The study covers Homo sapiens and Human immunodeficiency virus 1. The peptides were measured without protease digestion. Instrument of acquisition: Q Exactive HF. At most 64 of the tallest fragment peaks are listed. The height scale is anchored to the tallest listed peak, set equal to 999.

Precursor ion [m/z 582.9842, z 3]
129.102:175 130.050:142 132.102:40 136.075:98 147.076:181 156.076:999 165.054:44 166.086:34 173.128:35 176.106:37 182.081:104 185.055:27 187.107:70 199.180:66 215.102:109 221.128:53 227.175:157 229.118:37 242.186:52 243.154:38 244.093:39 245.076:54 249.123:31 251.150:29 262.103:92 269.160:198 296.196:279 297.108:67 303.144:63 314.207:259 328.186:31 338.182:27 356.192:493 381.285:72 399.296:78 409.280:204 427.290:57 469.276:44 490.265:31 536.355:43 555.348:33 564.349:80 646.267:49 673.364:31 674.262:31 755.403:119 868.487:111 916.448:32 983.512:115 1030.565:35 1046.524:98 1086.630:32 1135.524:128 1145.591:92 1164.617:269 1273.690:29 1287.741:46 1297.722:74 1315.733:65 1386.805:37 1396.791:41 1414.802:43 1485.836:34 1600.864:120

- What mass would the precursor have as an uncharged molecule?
  1745.931 Da [(m/z − 1.00728) × 3].

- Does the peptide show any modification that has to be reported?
  None.

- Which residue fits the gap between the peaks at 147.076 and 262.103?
  Gap 115.027: aspartate (D), residue mass 115.027.

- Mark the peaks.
  y1 +Q: 147.076
y2 +D: 262.103
b2 +DV: 215.102
b3 +L: 328.186
b5 +KV: 555.348
b9: 1086.630
b11 +QT: 1315.733
b12 +V: 1414.802
b13 +A: 1485.836
b14 +D: 1600.864
y1-NH3: 130.050
y2-H2O: 244.093
y2-NH3: 245.076
y9-NH3: 1046.524
b11-H2O: 1297.722
b12-H2O: 1396.791
a2: 187.107
a11: 1287.741
a12: 1386.805

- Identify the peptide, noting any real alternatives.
  DVLKVEVFRQTVADQ
Estimated confidence: 99%
Also possible: none found

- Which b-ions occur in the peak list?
  b2, b3, b5, b9, b11, b12, b13 and b14.

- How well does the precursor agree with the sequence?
  The expected m/z is 582.9843, making the error -0.2 ppm.

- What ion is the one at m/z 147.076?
  m/z 147.076 is y1: the last residue (Q), charge 1+.